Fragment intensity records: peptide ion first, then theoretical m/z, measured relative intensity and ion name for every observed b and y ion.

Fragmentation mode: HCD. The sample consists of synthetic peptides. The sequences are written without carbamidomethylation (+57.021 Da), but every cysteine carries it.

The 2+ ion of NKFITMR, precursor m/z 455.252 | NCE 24
175.119, 30 "y(1)"
243.145, 180 "b(2)"
306.159, 20 "y(2)"
390.214, 150 "b(3)"
398.231, 150 "y(6)++"
407.207, 130 "y(3)"
503.298, 30 "b(4)"
520.291, 390 "y(4)"
667.360, 1000 "y(5)"
795.455, 10 "y(6)"

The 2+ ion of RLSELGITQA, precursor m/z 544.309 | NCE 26
218.114, 210 "y(2)"
270.192, 10 "b(2)"
319.161, 220 "y(3)"
328.690, 40 "b(6)++"
385.232, 80 "b(7)++"
435.756, 210 "b(8)++"
486.267, 50 "b(4)"
489.267, 10 "y(5)"
499.785, 40 "b(9)++"
599.351, 150 "b(5)"
656.373, 370 "b(6)"
769.457, 1000 "b(7)"
870.504, 470 "b(8)"
998.563, 20 "b(9)"

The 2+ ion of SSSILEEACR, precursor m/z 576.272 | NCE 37
175.071, 80 "b(2)"
175.119, 140 "y(1)"
262.103, 100 "b(3)"
335.150, 50 "y(2)"
375.187, 30 "b(4)"
406.187, 210 "y(3)"
535.229, 320 "y(4)"
664.272, 650 "y(5)"
777.356, 1000 "y(6)"
890.440, 170 "y(7)"
977.472, 180 "y(8)"

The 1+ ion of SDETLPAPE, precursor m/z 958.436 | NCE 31
148.060, 10 "y(1)"
203.066, 50 "b(2)"
245.113, 1000 "y(2)"
316.150, 60 "y(3)"
332.109, 50 "b(3)"
413.203, 280 "y(4)"
433.157, 100 "b(4)"
526.287, 20 "y(5)"
546.241, 60 "b(5)"
643.293, 20 "b(6)"
714.330, 20 "b(7)"

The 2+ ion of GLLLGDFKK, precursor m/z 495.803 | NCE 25
147.113, 100 "y(1)"
171.113, 330 "b(2)"
275.208, 40 "y(2)"
284.197, 820 "b(3)"
354.208, 50 "y(6)++"
397.281, 100 "b(4)"
410.750, 640 "y(7)++"
422.276, 180 "y(3)"
454.302, 20 "b(5)"
467.292, 60 "y(8)++"
537.303, 90 "y(4)"
569.329, 20 "b(6)"
594.325, 1000 "y(5)"
707.409, 940 "y(6)"
716.398, 20 "b(7)"
820.493, 490 "y(7)"
844.493, 20 "b(8)"

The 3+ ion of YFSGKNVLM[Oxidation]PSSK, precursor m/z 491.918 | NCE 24
147.113, 40 "y(1)"
234.145, 20 "y(2)"
311.139, 120 "b(2)"
398.171, 10 "b(3)"
398.703, 10 "b(7)++"
418.230, 180 "y(4)"
510.281, 20 "y(9)++"
538.792, 60 "y(10)++"
565.265, 90 "y(5)"
582.308, 1000 "y(11)++"
655.842, 340 "y(12)++"
678.349, 80 "y(6)"
697.330, 20 "b(6)"
777.417, 40 "y(7)"
796.399, 40 "b(7)"
891.460, 70 "y(8)"

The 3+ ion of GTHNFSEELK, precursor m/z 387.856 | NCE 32
147.113, 950 "y(1)"
159.076, 50 "b(2)"
260.197, 1000 "y(2)"
279.127, 30 "b(5)++"
296.135, 300 "b(3)"
322.643, 30 "b(6)++"
389.239, 250 "y(3)"
410.178, 430 "b(4)"
502.246, 30 "y(8)++"
518.282, 540 "y(4)"
557.247, 130 "b(5)"
605.314, 400 "y(5)"
644.279, 40 "b(6)"
752.383, 20 "y(6)"
866.425, 30 "y(7)"

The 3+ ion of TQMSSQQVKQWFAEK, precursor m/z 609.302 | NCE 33
147.113, 520 "y(1)"
230.114, 1000 "b(2)"
276.155, 300 "y(2)"
347.193, 330 "y(3)"
361.154, 50 "b(3)"
494.261, 280 "y(4)"
582.314, 60 "y(9)++"
680.340, 300 "y(5)"
689.859, 300 "y(11)++"
733.375, 680 "y(12)++"
798.896, 880 "y(13)++"
808.399, 240 "y(6)"
936.494, 520 "y(7)"
1035.562, 300 "y(8)"
1163.621, 90 "y(9)"

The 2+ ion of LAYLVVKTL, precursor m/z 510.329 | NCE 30
132.102, 100 "y(1)"
185.128, 830 "b(2)"
233.150, 250 "y(2)"
336.736, 50 "y(6)++"
348.192, 890 "b(3)"
361.245, 700 "y(3)"
418.268, 110 "y(7)++"
460.313, 590 "y(4)"
559.381, 1000 "y(5)"
659.413, 30 "b(6)"
672.465, 540 "y(6)"
835.529, 460 "y(7)"
888.555, 90 "b(8)"
906.566, 220 "y(8)"

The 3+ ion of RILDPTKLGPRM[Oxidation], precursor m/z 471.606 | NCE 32
166.053, 20 "y(1)"
270.192, 10 "b(2)"
295.160, 10 "y(5)++"
359.207, 60 "y(6)++"
383.277, 30 "b(3)"
409.731, 30 "y(7)++"
419.207, 60 "y(3)"
458.258, 250 "y(8)++"
469.295, 60 "b(8)++"
476.229, 310 "y(4)"
497.806, 20 "b(9)++"
498.303, 1000 "b(4)"
589.313, 290 "y(5)"
595.356, 40 "b(5)"
696.404, 170 "b(6)"
717.408, 90 "y(6)"
818.455, 40 "y(7)"
824.499, 30 "b(7)"

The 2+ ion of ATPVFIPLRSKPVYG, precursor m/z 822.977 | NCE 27
173.092, 40 "b(2)"
239.103, 40 "y(2)"
270.145, 40 "b(3)"
369.213, 70 "b(4)"
435.224, 150 "y(4)"
508.798, 30 "y(9)++"
516.282, 120 "b(5)"
565.340, 20 "y(10)++"
629.366, 80 "b(6)"
638.874, 80 "y(11)++"
654.395, 20 "b(12)++"
703.930, 10 "b(13)++"
736.935, 1000 "y(13)++"
785.461, 10 "b(14)++"
787.459, 40 "y(14)++"
1016.589, 570 "y(9)"
1129.673, 150 "y(10)"
1210.731, 150 "b(11)"
1276.741, 190 "y(11)"
1375.810, 30 "y(12)"
1472.862, 60 "y(13)"

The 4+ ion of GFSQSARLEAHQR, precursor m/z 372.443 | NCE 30
175.119, 80 "y(1)"
205.097, 40 "b(2)"
220.622, 60 "y(3)++"
256.140, 50 "y(4)++"
303.178, 80 "y(2)"
356.528, 30 "y(9)+++"
428.225, 30 "y(11)+++"
440.236, 70 "y(3)"
455.254, 20 "y(7)++"
490.773, 110 "y(8)++"
511.274, 90 "y(4)"
534.289, 1000 "y(9)++"
598.318, 110 "y(10)++"
640.316, 40 "y(5)"
641.834, 20 "y(11)++"
753.400, 40 "y(6)"